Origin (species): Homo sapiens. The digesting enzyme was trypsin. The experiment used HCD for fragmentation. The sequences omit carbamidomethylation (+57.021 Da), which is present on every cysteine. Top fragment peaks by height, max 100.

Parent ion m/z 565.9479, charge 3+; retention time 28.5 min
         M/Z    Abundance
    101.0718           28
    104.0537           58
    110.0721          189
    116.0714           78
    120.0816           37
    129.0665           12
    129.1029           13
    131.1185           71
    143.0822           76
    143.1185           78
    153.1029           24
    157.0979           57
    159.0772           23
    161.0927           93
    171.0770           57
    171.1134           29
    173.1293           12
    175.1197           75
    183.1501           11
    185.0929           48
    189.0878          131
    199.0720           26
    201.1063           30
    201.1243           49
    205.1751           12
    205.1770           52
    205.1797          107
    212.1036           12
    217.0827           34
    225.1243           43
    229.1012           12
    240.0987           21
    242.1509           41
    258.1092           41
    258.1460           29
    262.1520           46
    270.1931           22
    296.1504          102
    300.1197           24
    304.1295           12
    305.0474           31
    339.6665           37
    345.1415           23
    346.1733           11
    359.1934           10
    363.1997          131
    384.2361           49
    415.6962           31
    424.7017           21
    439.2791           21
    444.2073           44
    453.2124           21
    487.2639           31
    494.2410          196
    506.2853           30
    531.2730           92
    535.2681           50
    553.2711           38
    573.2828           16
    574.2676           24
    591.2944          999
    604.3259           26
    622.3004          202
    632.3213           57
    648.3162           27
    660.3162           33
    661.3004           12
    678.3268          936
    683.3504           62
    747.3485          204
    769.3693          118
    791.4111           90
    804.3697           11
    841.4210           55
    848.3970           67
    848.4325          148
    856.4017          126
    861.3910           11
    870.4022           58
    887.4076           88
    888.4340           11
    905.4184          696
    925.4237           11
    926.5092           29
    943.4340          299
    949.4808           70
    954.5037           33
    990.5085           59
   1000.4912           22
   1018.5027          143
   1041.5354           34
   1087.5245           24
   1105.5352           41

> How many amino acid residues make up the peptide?
Its length is 15 residues.

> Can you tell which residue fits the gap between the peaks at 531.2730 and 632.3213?
Gap of 101.0483 observed, consistent with residue mass 101.0477 for threonine (T).

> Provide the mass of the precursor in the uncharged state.
Applying (m/z − 1.00728) × 3 yields 1694.822 Da.

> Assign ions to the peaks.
{"y5": 591.29, "y6": 678.33, "b8": 905.42, "b6": 747.35, "y4": 494.24, "y8": 848.43, "b9": 1018.50, "y3": 363.20, "int(ST)": 189.09, "y5^2": 296.15, "int(ST-28)": 161.09, "b4": 531.27, "y7": 791.41, "b8-18": 887.41, "int(GI-28)": 143.12, "y1": 175.12, "y9": 949.48, "b7": 848.40, "b6-64": 683.35, "a9": 990.51, "imm(M)": 104.05, "int(ST-18)": 171.08, "int(SP-28)": 157.10, "b5": 632.32, "b8-64": 841.42, "b3": 384.24, "int(IS)": 201.12, "int(SP)": 185.09, "b8-18^2": 444.21, "b10": 1105.54, "b10^2": 553.27, "y6^2": 339.67, "int(TD)": 217.08, "b10-64": 1041.54, "y6-18": 660.32, "b9-64": 954.50, "b7-18^2": 415.70, "int(PM-28)": 201.11, "int(GIS)": 258.15, "int(GI)": 171.11, "int(TD-18)": 199.07, "a5": 604.33, "b10-18": 1087.52, "y5-17": 574.27, "int(TG)": 159.08, "b2": 270.19, "b9-18": 1000.49, "b8^2": 453.21, "b7^2": 424.70, "y5-18": 573.28, "y6-17": 661.30, "int(IS-28)": 173.13, "int(PM)": 229.10, "y3-17": 346.17, "int(TGIS)": 359.19}

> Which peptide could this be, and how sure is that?
RINM[Oxidation]TDTGISPMSTR, confident

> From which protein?
Sarcoma antigen 1 (SAGE1, Q9NXZ1), residues 229 to 243.

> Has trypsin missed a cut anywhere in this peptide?
Missed cleavage count: 1; located after R1.

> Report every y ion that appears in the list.
y1, y3, y4, y5, y6, y7, y8 and y9.

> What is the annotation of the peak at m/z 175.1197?
m/z: 175.1197 | Ion: y1 | Description: the last residue (R), charge 1+